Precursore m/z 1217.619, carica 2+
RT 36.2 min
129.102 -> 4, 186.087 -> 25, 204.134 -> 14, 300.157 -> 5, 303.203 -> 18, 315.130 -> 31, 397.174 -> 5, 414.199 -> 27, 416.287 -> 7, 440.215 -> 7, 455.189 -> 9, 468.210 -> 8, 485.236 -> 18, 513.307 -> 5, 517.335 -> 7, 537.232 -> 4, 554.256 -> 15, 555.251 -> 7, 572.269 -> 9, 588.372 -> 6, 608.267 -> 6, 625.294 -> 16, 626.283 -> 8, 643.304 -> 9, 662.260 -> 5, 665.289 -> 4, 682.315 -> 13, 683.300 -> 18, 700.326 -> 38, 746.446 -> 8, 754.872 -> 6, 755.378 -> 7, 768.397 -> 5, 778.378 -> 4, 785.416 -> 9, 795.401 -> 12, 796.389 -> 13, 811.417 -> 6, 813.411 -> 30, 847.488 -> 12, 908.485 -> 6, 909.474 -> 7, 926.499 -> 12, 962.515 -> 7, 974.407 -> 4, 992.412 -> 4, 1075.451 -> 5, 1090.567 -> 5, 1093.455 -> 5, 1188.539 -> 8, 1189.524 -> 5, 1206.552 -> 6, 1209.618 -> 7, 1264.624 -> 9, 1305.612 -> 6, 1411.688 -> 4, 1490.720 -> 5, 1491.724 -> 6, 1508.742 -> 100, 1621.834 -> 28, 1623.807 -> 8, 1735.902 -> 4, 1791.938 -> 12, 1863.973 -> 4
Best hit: NAEVASAGILPFC(pam)QDTGTATIVGK
Certainty: good, 90%
Not ruled out: -
Calculated monoisotopic mass: 2433.2210 Da | Matched intensity: 84% | Cleavages seen: 20 of 23 | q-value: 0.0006 | From protein: Fumarate hydratase class I (Amuc_2144, B2UPS4) | Position in protein: 93-116 | Species: Akkermansia muciniphila | Precursor neutral mass: 2433.223 Da | Order not fixed by the main ion series: N1-A2, G17-T18, G23-K24
Annotated peaks:
129.102 -> 4 = y1-H2O, 186.087 -> 25 = b2, 204.134 -> 14 = y2, 300.157 -> 5 = internal AEV, 303.203 -> 18 = y3, 315.130 -> 31 = b3, 397.174 -> 5 = b4-NH3, 414.199 -> 27 = b4, 416.287 -> 7 = y4, 440.215 -> 7 = none, 455.189 -> 9 = none, 468.210 -> 8 = b5-NH3, 485.236 -> 18 = b5, 513.307 -> 5 = none, 517.335 -> 7 = y5, 537.232 -> 4 = none, 554.256 -> 15 = b6-H2O, 555.251 -> 7 = none, 572.269 -> 9 = b6, 588.372 -> 6 = y6, 608.267 -> 6 = none, 625.294 -> 16 = b7-H2O, 626.283 -> 8 = b7-NH3, 643.304 -> 9 = b7, 662.260 -> 5 = internal PFC(pam)QD, 665.289 -> 4 = none, 682.315 -> 13 = b8-H2O, 683.300 -> 18 = b8-NH3, 700.326 -> 38 = b8, 746.446 -> 8 = y8, 754.872 -> 6 = y14(2+), 755.378 -> 7 = y14(2+) isotope, 768.397 -> 5 = none, 778.378 -> 4 = none, 785.416 -> 9 = a9, 795.401 -> 12 = b9-H2O, 796.389 -> 13 = b9-NH3, 811.417 -> 6 = y15(2+), 813.411 -> 30 = b9, 847.488 -> 12 = y9, 908.485 -> 6 = b10-H2O, 909.474 -> 7 = b10-NH3, 926.499 -> 12 = b10, 962.515 -> 7 = y10, 974.407 -> 4 = none, 992.412 -> 4 = none, 1075.451 -> 5 = none, 1090.567 -> 5 = y11, 1093.455 -> 5 = none, 1188.539 -> 8 = none, 1189.524 -> 5 = none, 1206.552 -> 6 = none, 1209.618 -> 7 = none, 1264.624 -> 9 = y12, 1305.612 -> 6 = none, 1411.688 -> 4 = y13, 1490.720 -> 5 = y14-H2O, 1491.724 -> 6 = y14-NH3, 1508.742 -> 100 = y14, 1621.834 -> 28 = y15, 1623.807 -> 8 = none, 1735.902 -> 4 = none, 1791.938 -> 12 = y17, 1863.973 -> 4 = none

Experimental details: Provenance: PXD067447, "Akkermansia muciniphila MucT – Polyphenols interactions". organism=Akkermansia muciniphila ATCC BAA-835. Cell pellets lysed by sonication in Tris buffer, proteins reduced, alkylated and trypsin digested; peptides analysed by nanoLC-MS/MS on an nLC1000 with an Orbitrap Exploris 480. Sample details: strain: MucT (ATCC BAA-835); material: cells; medium: basal medium; treatment: vehicle control; time: 12 h. Protein cleavage by trypsin. Spectra were acquired by HCD fragmentation; the instrument was Orbitrap Exploris 480.